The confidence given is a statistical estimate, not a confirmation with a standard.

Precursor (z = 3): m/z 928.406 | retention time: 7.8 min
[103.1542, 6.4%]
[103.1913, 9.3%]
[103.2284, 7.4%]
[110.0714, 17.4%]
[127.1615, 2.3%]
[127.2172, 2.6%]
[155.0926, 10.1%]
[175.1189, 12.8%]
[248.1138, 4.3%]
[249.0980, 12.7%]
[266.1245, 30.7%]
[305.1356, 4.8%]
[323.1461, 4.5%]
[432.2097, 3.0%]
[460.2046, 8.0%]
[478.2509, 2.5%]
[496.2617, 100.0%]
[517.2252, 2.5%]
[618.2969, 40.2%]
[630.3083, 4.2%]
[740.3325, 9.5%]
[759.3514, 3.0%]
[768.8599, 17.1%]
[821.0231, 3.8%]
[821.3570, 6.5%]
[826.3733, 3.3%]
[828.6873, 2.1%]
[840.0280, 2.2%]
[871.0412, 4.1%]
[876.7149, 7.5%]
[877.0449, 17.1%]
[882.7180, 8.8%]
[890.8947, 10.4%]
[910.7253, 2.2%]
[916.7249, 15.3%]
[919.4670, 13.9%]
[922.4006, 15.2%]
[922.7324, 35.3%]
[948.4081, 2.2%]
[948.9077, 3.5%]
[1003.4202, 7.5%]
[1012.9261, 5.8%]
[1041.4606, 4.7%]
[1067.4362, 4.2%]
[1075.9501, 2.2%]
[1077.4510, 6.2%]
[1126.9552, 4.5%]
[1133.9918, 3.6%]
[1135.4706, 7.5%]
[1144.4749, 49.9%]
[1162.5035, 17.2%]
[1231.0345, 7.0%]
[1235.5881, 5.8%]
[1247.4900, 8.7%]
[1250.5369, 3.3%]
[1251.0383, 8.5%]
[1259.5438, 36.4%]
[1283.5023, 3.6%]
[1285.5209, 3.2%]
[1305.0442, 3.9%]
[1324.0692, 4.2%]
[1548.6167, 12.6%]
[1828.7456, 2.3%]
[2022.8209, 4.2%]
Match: HQGHGIEEDEDVSDGHHHRDPSHR (confidence 99%)
Molecular formula: C112H163N43O42
Calculated monoisotopic mass: 2782.1941 Da
Intensity explained: 79%
Taxon: Homo sapiens
Marked peaks:
* 175.1189 = y1
* 496.2617 = y4
* 1235.5881 = y10
* 618.2969 = y10++
* 768.8599 = y13++
* 826.3733 = y14++
* 890.8947 = y15++
* 948.4081 = y16++
* 1012.9261 = y17++
* 1077.4510 = y18++
* 1133.9918 = y19++
* 1162.5035 = y20++
* 1231.0345 = y21++
* 821.0231 = y21+++
* 1259.5438 = y22++
* 840.0280 = y22+++
* 882.7180 = y23+++
* 266.1245 = b2
* 323.1461 = b3
* 460.2046 = b4
* 517.2252 = b5
* 630.3083 = b6
* 759.3514 = b7
* 1003.4202 = b9
* 1247.4900 = b11
* 1548.6167 = b14
* 1144.4749 = b20++
* 1305.0442 = b23++
* 478.2509 = y4-H2O
* 1250.5369 = y22-H2O++
* 1251.0383 = y22-NH3++
* 248.1138 = b2-H2O
* 249.0980 = b2-NH3
* 305.1356 = b3-H2O
* 1135.4706 = b20-H2O++
* 432.2097 = a4
* 922.4006 = precursor-H2O+++
* 922.7324 = precursor-NH3+++
* 110.0714 = imm H
* 821.3570 = y21+++ M+1
* 948.9077 = y16++ M+1

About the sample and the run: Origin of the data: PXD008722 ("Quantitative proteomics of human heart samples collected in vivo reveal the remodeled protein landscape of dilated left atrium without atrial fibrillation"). organism=Homo sapiens. Sample details: material: right atrium biopsy; clinical group: mitral valve regurgitation; fraction: 5. The proteins were cleaved with trypsin. MS/MS on Q Exactive, fragmentation by HCD.